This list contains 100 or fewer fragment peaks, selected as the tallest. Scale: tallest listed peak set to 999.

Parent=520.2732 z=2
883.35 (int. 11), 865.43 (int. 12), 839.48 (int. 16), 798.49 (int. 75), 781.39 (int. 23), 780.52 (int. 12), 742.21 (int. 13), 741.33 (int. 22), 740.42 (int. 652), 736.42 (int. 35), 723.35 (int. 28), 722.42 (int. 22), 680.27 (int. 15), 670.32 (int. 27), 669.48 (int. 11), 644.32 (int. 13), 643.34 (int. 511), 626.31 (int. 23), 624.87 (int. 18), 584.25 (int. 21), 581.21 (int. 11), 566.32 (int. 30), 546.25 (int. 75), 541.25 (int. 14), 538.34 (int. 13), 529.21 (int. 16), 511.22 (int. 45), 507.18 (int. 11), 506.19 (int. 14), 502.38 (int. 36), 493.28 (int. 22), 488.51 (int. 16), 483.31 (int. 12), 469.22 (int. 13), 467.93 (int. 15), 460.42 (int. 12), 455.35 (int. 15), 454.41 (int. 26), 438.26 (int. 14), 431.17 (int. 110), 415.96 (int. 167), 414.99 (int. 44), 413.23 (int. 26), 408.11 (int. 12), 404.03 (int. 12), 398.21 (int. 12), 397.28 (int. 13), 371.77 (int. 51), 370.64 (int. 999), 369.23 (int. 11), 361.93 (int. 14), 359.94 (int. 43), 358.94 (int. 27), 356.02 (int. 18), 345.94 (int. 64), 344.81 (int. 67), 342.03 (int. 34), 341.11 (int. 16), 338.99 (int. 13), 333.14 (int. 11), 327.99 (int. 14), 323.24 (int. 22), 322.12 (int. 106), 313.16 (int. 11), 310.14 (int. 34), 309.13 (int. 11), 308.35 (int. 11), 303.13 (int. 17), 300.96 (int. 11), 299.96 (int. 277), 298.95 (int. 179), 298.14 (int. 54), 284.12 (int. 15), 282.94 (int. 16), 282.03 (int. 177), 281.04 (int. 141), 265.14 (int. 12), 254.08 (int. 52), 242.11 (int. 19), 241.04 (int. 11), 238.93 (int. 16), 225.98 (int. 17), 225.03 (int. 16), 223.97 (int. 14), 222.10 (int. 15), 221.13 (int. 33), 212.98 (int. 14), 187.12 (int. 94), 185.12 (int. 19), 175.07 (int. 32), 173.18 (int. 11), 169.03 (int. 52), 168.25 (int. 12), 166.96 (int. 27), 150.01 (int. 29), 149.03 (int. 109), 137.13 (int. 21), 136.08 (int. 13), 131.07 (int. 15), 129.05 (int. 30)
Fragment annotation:
298.14 → y2 +LR(+10)
413.23 → y3 +D
670.32 → y5 +EQ
798.49 → y6 +Q
781.39 → y6-NH3
Plausible peptides:
* LQQEQDLR(+10) (confident, 98%)
Mods: a heavy SILAC label on R8
Formula: C36[13C]6H72N10[15N]4O16
Calculated monoisotopic mass: 1038.5333 Da
Precursor mass error: -1.4 ppm
Intensity explained: 4%
Bonds covered: 4 of 7
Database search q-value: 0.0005
Protein match: PH-interacting protein (PHIP, Q8WWQ0)
Taxon: Homo sapiens
Residues whose order the peaks leave open: L1-Q2, E4-Q5, L7-R8

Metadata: Sampled organism(s): Homo sapiens. Digest: trypsin. Mass spectrometer Orbitrap Ascend, fragmentation HCD. The fragment scans are low resolution (about ±0.5 m/z).